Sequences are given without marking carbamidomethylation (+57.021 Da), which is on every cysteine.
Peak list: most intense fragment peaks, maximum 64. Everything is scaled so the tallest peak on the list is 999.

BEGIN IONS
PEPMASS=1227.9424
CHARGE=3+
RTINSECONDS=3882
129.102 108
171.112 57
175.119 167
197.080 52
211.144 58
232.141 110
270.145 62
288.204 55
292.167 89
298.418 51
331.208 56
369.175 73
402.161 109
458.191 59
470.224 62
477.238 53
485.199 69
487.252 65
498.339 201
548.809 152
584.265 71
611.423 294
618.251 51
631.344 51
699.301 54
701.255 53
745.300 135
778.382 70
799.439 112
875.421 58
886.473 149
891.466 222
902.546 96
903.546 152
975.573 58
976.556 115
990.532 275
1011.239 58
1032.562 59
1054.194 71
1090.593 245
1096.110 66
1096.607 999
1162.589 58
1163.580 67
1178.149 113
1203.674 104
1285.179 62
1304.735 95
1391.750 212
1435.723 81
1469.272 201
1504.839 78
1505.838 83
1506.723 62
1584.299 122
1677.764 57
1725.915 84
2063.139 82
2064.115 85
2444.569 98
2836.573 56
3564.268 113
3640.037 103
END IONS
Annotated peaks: {"175.119": "y1 +R", "232.141": "y2 +G", "331.208": "y3 +V", "799.439": "y8", "886.473": "y9 +S", "1096.607": "y11 +PL", "548.809": "y11++", "778.382": "b8", "891.466": "b9 +I", "990.532": "b10 +V", "1162.589": "b12 +GD", "1506.723": "b16", "487.252": "b10-NH3++"}
Peptide matches:
- HAGDLGNIIVGDDGTATFTITDCQIPLSGPNSIVGR 0.90
Elemental formula: C157H253N45O55S
Calculated monoisotopic mass: 3680.8104 Da
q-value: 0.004
Neutral mass: 3680.805 Da

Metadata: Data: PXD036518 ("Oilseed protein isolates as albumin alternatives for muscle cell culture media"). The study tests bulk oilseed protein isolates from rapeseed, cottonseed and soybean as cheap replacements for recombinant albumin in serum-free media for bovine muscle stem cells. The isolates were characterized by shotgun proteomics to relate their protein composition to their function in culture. Experimental condition: organism: Brassica napus; material: rapeseed protein isolate; extract: alkaline extraction, acid precipitation, soluble at pH 7.2, ultrafiltration 3 kDa. Digestion protease: trypsin. For these measurements the instrument was Orbitrap Exploris 480 and fragmentation was done by HCD.